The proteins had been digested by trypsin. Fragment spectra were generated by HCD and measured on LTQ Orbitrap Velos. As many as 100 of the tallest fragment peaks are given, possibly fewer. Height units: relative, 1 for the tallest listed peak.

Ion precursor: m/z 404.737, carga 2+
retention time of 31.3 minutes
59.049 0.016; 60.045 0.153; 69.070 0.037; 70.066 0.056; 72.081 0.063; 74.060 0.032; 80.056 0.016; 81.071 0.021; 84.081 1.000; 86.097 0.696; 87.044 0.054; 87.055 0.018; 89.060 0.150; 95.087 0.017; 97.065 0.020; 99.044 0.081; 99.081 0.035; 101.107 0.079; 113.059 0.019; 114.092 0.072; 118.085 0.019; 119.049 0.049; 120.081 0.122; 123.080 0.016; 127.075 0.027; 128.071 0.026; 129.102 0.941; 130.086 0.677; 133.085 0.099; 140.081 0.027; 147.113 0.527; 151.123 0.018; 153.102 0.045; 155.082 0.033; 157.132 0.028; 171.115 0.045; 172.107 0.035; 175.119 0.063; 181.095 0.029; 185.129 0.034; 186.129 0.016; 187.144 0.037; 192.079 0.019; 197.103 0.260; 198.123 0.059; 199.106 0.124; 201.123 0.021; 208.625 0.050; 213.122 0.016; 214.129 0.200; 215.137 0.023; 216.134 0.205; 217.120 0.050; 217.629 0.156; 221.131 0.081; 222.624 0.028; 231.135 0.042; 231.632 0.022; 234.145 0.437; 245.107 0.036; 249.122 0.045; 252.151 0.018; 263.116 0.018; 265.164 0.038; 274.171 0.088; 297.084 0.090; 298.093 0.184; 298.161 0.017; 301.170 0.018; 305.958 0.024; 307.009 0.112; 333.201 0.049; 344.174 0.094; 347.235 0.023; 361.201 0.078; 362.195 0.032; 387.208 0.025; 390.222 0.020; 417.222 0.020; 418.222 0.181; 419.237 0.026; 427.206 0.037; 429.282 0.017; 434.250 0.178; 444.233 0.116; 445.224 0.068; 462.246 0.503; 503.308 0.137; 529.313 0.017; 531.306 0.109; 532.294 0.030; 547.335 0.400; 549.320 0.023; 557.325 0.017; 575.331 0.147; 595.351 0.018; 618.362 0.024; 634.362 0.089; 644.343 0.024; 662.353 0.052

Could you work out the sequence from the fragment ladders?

The precursor has m/z 404.737 and charge 2+, which gives a neutral mass of 807.459 Da.

y ions read from the C-terminal end; the starting point is water plus a proton (19.018):
y1 147.113: +128.095 = K
y2 234.145: +87.032 = S
y3 347.235: +113.090 = L/I
y5 595.351: +248.116 = perhaps F + T (order unknown)
Going from the last y ion to the whole peptide (MH+): 213.12 = perhaps G + R, or N + V (order unknown)

b ladder, read from the N-terminal end, beginning with a proton (1.007):
b2 214.129: +213.122 = perhaps G + R, or N + V (order unknown)
b3 361.201: +147.072 = F
b4 462.246: +101.045 = T
b5 575.331: +113.085 = L/I
b6 662.353: +87.022 = S
MH+ minus water minus the last b ion: 128.10 = K

Partial sequence: <213.122>FTLSK. Each L may be isoleucine.

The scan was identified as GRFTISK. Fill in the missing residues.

Gap 213.122 -> GR (213.123)
Whole peptide: calculated 807.460 Da, measured 807.459.

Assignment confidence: good, 95%
Annotation:
84.081,K-NH3 immonium
129.102,y1-H2O
86.097,L/I immonium
130.086,y1-NH3
147.113,y1
462.246,b4
234.145,y2
547.335,a5
197.103,b2-NH3
216.134,y2-H2O
214.129,b2
434.250,a4
60.045,S immonium
575.331,b5
120.081,F immonium
444.233,b4-H2O
344.174,b3-NH3
221.131,internal FT-CO
101.107,K immonium
361.201,b3
445.224,b4-NH3
662.353,b6
217.120,y2-NH3
333.201,a3
249.122,internal FT
74.060,T immonium
222.624,b4-H2O++
644.343,b6-H2O
347.235,y3
201.123,internal IS
595.351,y5
557.325,b5-H2O